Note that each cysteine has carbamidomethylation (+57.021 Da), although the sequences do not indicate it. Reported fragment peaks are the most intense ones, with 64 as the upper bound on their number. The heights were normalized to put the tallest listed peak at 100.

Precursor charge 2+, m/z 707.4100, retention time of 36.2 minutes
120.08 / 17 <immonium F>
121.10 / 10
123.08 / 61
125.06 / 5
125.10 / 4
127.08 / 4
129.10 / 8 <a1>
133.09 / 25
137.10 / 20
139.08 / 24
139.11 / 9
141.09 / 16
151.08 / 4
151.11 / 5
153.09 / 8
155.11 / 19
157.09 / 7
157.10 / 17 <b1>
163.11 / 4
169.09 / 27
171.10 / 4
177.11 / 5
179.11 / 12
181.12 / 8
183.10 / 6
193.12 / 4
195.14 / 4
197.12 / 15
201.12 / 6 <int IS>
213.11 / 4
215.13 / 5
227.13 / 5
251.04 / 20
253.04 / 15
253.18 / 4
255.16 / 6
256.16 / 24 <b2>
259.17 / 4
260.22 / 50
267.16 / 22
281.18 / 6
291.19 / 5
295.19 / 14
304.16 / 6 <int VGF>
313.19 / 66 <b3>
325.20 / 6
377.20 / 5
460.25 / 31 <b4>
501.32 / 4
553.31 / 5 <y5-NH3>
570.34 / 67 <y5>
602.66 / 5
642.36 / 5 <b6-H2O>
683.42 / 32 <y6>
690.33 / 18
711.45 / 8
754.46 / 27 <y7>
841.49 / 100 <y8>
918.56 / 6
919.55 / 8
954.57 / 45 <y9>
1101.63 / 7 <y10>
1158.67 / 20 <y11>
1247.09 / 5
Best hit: (carb)-LVGFISAIPANIR
Probability: 90%
Also possible: none
Formula: C65H108N18O17 | Theoretical neutral mass: 1412.8140 Da | Precursor mass error: -6.0 ppm | Cleavages seen: 8 of 12 | From protein: Glycylpeptide N-tetradecanoyltransferase 2 (NMT2, O60551) | Residues: 224-236 | Precursor neutral mass: 1412.805 Da | Order not shown by the fragments: P9-R13

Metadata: The sample was sourced from Homo sapiens. Conditions of this sample: run type: fraction series; strain: HEK293; material: cells; fraction: 08. The sample was digested using trypsin. Precursor fragmentation: HCD.